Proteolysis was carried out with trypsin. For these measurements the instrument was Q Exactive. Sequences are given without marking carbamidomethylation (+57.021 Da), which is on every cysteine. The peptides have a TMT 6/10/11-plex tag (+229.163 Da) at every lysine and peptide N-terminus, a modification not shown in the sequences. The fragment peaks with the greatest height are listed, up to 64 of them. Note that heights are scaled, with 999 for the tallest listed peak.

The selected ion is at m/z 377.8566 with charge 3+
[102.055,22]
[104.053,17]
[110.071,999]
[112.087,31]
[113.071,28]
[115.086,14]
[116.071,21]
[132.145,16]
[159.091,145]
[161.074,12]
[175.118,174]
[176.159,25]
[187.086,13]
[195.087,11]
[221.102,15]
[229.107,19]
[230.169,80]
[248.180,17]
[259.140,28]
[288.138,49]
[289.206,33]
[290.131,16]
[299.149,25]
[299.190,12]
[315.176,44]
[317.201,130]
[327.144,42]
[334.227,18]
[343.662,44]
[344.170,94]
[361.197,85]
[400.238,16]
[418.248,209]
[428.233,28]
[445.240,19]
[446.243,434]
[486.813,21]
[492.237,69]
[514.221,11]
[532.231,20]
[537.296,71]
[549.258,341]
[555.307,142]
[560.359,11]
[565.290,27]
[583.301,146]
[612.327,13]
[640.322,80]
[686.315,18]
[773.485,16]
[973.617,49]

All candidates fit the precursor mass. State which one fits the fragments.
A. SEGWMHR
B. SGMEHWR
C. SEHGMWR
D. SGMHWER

C, i.e. SEHGMWR. Totals of matched b and y ions: 5 for A, 3 for B, 10 for C and 2 for D.

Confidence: 99%
Fragment assignments:
* 102.055 = E immonium
* 104.053 = M immonium
* 110.071 = H immonium
* 112.087 = R-NH3 immonium
* 159.091 = W immonium
* 175.118 = y(1)
* 195.087 = internal-HG
* 230.169 = whole tag
* 289.206 = a(1)
* 317.201 = b(1)
* 343.662 = y(5)++
* 344.170 = y(2)-NH3
* 361.197 = y(2)
* 418.248 = a(2)
* 428.233 = b(2)-H2O
* 446.243 = b(2)
* 492.237 = y(3)
* 532.231 = y(4)-NH3
* 549.258 = y(4)
* 555.307 = a(3)
* 565.290 = b(3)-H2O
* 583.301 = b(3)
* 612.327 = a(4)
* 640.322 = b(4)
* 686.315 = y(5)